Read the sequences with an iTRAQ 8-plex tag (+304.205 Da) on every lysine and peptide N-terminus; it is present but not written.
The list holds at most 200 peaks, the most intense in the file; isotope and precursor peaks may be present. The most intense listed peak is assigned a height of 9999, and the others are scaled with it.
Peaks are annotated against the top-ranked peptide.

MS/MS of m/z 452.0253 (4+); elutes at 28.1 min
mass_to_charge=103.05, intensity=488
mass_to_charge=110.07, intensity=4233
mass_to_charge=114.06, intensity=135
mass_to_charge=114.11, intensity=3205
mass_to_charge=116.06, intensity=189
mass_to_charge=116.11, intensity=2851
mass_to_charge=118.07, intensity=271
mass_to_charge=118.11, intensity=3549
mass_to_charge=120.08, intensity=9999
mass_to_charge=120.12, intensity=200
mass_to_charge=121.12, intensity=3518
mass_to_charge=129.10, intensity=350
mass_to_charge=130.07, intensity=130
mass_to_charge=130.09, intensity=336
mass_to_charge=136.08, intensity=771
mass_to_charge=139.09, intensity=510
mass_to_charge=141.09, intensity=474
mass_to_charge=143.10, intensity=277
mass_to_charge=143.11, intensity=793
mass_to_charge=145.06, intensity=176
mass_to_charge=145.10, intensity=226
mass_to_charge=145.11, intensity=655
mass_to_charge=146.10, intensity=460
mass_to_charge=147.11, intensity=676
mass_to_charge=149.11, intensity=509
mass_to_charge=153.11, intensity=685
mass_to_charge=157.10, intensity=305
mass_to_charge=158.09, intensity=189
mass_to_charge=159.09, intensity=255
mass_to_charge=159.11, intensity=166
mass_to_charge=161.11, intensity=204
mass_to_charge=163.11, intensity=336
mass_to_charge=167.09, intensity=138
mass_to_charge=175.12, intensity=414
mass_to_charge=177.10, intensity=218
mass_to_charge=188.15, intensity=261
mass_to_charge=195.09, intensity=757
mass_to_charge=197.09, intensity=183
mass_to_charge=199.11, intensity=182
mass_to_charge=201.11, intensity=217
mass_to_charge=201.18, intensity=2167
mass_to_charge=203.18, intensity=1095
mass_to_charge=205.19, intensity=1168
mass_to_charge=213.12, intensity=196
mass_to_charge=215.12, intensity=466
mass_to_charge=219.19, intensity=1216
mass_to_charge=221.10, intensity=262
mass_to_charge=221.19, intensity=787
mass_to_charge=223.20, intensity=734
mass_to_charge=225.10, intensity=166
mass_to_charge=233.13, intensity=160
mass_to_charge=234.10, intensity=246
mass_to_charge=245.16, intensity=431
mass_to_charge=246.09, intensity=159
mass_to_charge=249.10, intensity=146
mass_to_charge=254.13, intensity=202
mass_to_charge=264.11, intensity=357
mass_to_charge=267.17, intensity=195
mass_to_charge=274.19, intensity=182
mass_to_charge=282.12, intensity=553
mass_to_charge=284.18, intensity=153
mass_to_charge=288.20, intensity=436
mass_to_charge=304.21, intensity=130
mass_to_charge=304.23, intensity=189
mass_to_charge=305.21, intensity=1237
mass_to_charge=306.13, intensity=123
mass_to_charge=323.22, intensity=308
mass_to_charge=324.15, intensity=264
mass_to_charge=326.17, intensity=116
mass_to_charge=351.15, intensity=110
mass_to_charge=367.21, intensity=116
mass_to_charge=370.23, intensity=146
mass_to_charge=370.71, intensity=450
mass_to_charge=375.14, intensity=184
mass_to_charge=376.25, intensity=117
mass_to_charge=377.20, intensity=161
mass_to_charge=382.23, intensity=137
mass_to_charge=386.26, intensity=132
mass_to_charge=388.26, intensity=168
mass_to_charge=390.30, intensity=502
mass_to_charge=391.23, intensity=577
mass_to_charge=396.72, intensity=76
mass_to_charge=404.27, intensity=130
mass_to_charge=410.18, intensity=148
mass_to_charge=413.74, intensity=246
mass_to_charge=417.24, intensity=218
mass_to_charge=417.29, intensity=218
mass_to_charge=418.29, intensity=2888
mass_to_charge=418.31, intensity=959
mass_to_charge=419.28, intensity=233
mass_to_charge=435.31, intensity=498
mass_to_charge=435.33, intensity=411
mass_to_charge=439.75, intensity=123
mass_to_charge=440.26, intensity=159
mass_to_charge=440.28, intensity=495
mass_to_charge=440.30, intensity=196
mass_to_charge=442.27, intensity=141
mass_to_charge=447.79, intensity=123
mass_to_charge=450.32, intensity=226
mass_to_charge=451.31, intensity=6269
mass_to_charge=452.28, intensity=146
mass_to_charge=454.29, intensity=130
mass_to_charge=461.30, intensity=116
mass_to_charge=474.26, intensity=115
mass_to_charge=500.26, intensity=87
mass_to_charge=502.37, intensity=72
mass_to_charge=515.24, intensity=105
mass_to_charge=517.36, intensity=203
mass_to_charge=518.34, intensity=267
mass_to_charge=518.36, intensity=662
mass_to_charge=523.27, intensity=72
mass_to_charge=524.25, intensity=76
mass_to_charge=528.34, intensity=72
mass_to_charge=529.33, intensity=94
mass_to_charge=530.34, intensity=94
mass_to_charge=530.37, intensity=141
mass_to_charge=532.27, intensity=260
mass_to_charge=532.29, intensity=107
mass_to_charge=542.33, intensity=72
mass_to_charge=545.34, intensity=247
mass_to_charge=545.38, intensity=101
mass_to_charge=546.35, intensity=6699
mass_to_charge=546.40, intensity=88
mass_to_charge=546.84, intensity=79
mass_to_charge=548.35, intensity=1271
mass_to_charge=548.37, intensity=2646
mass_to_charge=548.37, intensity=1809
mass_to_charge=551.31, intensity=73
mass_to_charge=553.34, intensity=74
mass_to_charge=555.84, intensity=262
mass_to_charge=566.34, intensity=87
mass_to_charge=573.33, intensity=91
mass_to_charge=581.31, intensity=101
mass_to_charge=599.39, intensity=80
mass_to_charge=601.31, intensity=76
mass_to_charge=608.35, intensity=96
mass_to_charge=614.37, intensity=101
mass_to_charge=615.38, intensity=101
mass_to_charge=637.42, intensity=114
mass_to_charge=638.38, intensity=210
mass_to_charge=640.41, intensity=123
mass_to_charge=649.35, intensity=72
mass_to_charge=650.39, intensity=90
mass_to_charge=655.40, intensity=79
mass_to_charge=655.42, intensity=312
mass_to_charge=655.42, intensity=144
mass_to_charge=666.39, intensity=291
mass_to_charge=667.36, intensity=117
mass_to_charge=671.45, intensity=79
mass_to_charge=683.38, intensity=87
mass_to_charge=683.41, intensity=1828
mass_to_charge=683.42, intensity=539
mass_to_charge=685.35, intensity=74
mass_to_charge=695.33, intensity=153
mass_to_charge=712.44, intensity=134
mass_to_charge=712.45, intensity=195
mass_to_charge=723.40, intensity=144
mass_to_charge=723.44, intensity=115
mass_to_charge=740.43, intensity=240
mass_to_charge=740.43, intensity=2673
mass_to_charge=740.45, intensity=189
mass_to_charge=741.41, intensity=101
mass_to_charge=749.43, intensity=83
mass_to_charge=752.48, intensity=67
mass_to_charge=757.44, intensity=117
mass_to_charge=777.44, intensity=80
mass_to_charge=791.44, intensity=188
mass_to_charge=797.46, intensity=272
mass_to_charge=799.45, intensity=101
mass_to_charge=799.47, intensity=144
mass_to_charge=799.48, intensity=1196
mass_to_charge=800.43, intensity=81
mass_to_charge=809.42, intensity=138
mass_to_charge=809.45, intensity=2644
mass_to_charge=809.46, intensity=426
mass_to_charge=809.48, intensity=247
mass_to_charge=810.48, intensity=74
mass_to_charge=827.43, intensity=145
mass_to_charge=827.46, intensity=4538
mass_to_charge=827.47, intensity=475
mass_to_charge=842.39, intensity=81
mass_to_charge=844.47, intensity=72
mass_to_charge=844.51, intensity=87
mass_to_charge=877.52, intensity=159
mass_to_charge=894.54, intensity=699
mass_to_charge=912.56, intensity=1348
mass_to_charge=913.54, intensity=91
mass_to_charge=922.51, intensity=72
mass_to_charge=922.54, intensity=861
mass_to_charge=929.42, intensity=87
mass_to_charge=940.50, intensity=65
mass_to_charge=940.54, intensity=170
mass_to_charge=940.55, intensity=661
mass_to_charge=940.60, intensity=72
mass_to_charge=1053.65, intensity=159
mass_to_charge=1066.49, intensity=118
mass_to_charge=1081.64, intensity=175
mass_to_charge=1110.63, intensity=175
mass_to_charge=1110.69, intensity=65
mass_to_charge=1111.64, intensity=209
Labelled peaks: {"548.37": "y2", "418.29": "b1", "546.35": "b2", "683.41": "b3", "740.43": "b4", "827.47": "b5", "940.55": "b6", "1053.65": "b7", "555.84": "b8 2+", "553.34": "y8-NH3 2+", "528.34": "b2-H2O", "529.33": "b2-NH3", "666.39": "b3-NH3", "723.40": "b4-NH3", "809.46": "b5-H2O", "922.54": "b6-H2O", "390.30": "a1", "518.36": "a2", "655.42": "a3", "712.44": "a4", "799.47": "a5", "912.56": "a6", "264.11": "internal HGS-H2O", "282.12": "internal HGS", "410.18": "internal QHGS", "110.07": "immonium H", "305.21": "intact tag", "114.11": "reporter", "116.11": "reporter", "118.11": "reporter", "120.12": "reporter", "121.12": "reporter"}
Proposed peptide: LQHGSILGFPK, confident, 99%
Modified residues: only the fixed ones | Molecular formula: C70[13C]14H137N21[15N]2O20 | Explained intensity: 38% | From protein: Glutamate dehydrogenase 1, mitochondrial (GLUD1, A0ABI7WMV6) | Residues: 360-370 | Species: Felis catus | Measured neutral mass: 1804.072 Da | Stretches of unproven order: P10-K11

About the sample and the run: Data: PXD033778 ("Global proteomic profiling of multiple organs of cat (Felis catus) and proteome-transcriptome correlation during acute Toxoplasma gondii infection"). Biological source: Felis catus. Sample details: time: 7 days post-infection. Digest: trypsin. Spectra from TripleTOF 5600.